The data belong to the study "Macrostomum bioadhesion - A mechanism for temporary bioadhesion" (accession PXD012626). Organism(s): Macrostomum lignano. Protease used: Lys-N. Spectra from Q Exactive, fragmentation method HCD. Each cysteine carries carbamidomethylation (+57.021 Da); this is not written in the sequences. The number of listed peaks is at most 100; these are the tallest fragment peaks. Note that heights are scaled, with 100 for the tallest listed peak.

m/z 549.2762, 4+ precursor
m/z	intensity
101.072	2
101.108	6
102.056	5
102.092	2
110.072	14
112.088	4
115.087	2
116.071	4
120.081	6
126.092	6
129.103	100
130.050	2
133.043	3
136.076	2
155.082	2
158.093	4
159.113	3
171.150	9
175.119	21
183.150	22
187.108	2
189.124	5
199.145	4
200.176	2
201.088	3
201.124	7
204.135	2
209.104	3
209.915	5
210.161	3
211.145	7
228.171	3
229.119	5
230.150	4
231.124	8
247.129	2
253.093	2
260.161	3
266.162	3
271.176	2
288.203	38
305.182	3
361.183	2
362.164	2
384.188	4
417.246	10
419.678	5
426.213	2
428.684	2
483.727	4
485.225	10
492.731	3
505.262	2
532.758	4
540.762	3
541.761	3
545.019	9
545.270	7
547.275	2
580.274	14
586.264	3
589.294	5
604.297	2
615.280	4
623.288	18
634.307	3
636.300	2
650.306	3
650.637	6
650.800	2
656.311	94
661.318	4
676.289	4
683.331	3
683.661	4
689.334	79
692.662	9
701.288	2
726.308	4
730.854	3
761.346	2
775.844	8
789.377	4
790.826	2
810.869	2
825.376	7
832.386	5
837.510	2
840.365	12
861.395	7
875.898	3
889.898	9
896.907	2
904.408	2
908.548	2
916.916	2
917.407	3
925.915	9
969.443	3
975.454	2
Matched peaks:
m/z 175.119: y1
m/z 288.203: y2
m/z 417.246: y3
m/z 589.294: y5
m/z 547.275: y9^2
m/z 604.297: y10^2
m/z 661.318: y11^2
m/z 580.274: y14^3
m/z 623.288: y15^3
m/z 656.311: y16^3
m/z 689.334: y17^3
m/z 228.171: b2
m/z 636.300: b16^3
m/z 158.093: y1-17
m/z 271.176: y2-17
m/z 730.854: y12-17^2
m/z 810.869: y13-17^2
m/z 861.395: y14-17^2
m/z 925.915: y15-17^2
m/z 975.454: y16-17^2
m/z 210.161: b2-18
m/z 211.145: b2-17
m/z 101.108: a1
m/z 200.176: a2
m/z 545.019: precursor-17^4
m/z 171.150: VV-28 internal
m/z 199.145: VV internal
m/z 201.124: VE-28 internal
m/z 229.119: VE internal
m/z 102.056: Imm-E
m/z 112.088: Imm-R-17
m/z 120.081: Imm-F
m/z 133.043: Imm-C(cam)
m/z 545.270: precursor-17^4 iso1
Candidates, best first:
1) KVVETCRNNFNSRGDELR: 99%
Modified residues: only the fixed ones; Chemical formula: C89H148N32O31S; Mass error: +2.2 ppm; Intensity explained: 52%; Cleavages seen: 11 of 17; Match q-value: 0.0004; Neutral mass: 2193.076 Da; Residues whose order the peaks leave open: T5-R7, F10-R13, G14-D15